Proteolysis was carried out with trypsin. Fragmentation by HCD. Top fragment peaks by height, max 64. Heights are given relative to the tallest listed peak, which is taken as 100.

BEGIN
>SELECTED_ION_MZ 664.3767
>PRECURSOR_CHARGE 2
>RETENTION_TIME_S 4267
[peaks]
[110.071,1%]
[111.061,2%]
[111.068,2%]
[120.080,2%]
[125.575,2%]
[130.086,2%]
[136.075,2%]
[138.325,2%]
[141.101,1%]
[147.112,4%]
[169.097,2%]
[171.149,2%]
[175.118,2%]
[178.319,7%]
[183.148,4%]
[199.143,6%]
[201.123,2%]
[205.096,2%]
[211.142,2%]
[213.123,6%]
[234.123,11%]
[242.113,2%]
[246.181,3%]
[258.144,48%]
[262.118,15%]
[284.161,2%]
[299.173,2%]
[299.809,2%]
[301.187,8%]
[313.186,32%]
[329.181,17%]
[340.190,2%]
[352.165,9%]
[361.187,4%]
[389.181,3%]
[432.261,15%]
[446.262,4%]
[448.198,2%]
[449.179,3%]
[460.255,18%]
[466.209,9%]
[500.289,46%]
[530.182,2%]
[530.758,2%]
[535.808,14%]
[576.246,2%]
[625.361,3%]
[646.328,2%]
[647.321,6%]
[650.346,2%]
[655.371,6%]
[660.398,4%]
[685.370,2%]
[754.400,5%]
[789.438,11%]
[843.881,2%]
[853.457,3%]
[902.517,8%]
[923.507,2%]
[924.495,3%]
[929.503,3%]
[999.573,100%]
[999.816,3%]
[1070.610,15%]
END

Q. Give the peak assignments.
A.
130.086,y1-NH3
141.101,internal AP-CO
147.112,y1
169.097,internal AP
183.148,internal PI-CO
211.142,internal PI
246.181,y2
258.144,b3
301.187,a4
329.181,b4
446.262,y4
500.289,y9(2+)
535.808,y10(2+)
650.346,b7-H2O
655.371,precursor-H2O(2+)
660.398,y6
789.438,y7
902.517,y8
999.573,y9
1070.610,y10

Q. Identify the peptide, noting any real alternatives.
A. SGLAPIETLAEVK (prob. 0.99)

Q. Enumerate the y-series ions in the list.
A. y1, y2, y4, y6, y7, y8, y9 and y10.